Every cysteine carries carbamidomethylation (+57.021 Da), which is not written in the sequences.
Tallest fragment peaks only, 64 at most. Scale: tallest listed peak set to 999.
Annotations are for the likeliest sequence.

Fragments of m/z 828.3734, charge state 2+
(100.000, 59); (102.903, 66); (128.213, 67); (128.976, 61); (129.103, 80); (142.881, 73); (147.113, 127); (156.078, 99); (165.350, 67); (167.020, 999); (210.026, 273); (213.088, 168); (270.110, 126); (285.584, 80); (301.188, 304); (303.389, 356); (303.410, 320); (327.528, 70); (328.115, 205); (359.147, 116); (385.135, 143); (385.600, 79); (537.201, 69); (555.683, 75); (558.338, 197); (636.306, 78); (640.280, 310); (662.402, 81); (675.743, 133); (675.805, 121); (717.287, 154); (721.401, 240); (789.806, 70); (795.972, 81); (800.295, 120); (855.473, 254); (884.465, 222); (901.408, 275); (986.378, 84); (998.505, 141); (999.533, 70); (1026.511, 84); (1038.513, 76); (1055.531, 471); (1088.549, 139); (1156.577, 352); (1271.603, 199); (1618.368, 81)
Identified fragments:
147.11 → y1
301.19 → y3
558.34 → y5
721.40 → y6
884.47 → y7
998.51 → y8
1055.53 → y9
1156.58 → y10
1271.60 → y11
636.31 → y11^2
270.11 → b3
385.14 → b4
129.10 → y1-H2O
328.12 → internal-PDD
Possible sequences: {"DGPDDTGNYYTRPGK": "firm, 99%"}
Calculated monoisotopic mass: 1654.7223 Da
Precursor error: +6.0 ppm
Explained intensity: 36%

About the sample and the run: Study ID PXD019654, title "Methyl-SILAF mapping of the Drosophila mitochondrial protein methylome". Organism: Drosophila melanogaster. Digestion protease: trypsin. Precursors were fragmented using HCD.